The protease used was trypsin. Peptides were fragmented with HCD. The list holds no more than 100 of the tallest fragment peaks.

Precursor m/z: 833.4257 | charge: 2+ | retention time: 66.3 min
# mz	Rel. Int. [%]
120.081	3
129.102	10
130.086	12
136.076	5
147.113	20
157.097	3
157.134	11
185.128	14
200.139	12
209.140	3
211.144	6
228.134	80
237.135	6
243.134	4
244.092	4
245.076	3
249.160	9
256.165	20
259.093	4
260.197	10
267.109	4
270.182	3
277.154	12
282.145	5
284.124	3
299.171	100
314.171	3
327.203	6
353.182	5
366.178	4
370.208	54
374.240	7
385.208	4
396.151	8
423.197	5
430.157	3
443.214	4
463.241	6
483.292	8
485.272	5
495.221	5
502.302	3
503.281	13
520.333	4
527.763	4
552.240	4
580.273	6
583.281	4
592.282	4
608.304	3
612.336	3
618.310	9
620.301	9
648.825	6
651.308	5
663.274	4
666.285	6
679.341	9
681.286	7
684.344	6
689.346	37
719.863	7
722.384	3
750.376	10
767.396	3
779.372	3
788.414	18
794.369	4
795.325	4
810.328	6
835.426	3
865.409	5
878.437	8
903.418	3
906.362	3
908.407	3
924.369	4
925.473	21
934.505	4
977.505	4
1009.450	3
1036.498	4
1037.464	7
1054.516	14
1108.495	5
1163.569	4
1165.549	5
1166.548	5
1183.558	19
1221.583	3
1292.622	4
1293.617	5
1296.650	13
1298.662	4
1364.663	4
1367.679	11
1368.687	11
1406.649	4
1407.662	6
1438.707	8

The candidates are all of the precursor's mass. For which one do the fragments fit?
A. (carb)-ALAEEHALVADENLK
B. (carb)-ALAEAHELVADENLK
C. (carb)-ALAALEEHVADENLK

Candidate C: (carb)-ALAALEEHVADENLK. Matched b and y ions per candidate: 18 for A, 18 for B and 29 for C.

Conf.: very high, 99%
Fragment annotation: 299.171 [b3]; 228.134 [b2]; 370.208 [b4]; 689.346 [y6]; 925.473 [y8]; 256.165 [int(LAA)]; 147.113 [y1]; 1183.558 [y10]; 788.414 [y7]; 185.128 [int(LA)]; 1054.516 [y9]; 503.281 [y4]; 1296.650 [y11]; 200.139 [a2]; 130.086 [y1-NH3]; 157.134 [int(LA-CO)]; 1368.687 [y12 isotope]; 1367.679 [y12]; 260.197 [y2]; 129.102 [y1-H2O]; 618.310 [y5]; 483.292 [b5]; 878.437 [b8]; 396.151 [int(EEH)]; 1438.707 [y13]; 719.863 [y13++]; 374.240 [y3]; 463.241 [y8++]; 237.135 [int(HV)]; 684.344 [y12++]; 648.825 [y11++]; 1407.662 [b13 isotope]; 1293.617 [b12 isotope]; 495.221 [int(EEHV)]; 1166.548 [y10-H2O isotope]; 1165.549 [y10-H2O]; 423.197 [int(HVAD)]; 485.272 [y4-H2O]; 527.763 [y9++]; 977.505 [b9]; 583.281 [y10-H2O++]; 1163.569 [b11]; 243.134 [int(LE)]; 1292.622 [b12]; 366.178 [int(EHV)]; 385.208 [int(AALE)]; 443.214 [int(ALEE)]; 1036.498 [y9-H2O]; 267.109 [int(EH)]; 1406.649 [b13]; 592.282 [y10++]; 244.092 [int(EN)]; 259.093 [int(EE)]; 314.171 [int(ALE)]; 430.157 [int(ADEN)]; 612.336 [b6]; 245.076 [int(DE)]; 767.396 [y14-H2O++]; 209.140 [int(HV-CO)]